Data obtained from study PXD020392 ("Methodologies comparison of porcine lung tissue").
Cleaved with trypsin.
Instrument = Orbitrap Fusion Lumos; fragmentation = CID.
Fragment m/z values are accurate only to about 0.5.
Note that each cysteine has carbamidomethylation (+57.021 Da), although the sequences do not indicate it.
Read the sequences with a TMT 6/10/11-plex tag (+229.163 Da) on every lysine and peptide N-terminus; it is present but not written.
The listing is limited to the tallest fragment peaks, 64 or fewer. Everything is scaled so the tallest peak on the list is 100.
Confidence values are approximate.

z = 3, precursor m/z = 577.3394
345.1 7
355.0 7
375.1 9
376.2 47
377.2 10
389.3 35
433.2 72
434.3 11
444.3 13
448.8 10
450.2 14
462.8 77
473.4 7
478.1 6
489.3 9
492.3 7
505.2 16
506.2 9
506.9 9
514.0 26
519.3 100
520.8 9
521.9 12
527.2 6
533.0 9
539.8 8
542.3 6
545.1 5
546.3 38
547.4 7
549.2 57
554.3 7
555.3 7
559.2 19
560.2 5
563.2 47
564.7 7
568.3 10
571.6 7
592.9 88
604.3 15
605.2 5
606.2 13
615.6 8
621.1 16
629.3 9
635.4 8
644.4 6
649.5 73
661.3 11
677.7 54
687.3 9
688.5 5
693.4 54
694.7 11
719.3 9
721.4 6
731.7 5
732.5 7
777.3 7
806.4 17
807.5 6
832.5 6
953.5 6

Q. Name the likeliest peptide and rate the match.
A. DTPPHFLFLGK [99%]

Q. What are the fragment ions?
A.
376.2 → y1 +K
433.2 → y2 +G
546.3 → y3 +L
806.4 → y5 +LF
953.5 → y6 +F
345.1 → b1 +D
777.3 → b5
389.3 → b5^2
462.8 → b6^2 +F
519.3 → b7^2 +L
592.9 → b8^2 +F
649.5 → b9^2 +L
677.7 → b10^2 +G
693.4 → y4 or y10^2
377.2 → y1 isotope
434.3 → y2 isotope
547.4 → y3 isotope
807.5 → y5 isotope

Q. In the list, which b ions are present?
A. b1, b5, b6, b7, b8, b9 and b10.

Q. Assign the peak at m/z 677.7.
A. m/z 677.7 is labelled b10^2, which refers to the first 10 residues (DTPPHFLFLG), charge 2+.

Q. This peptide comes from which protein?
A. MHC class II antigen (SLA-DRB, A0A0B6VSG7), residues 31 to 41.

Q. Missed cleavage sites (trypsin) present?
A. No missed sites.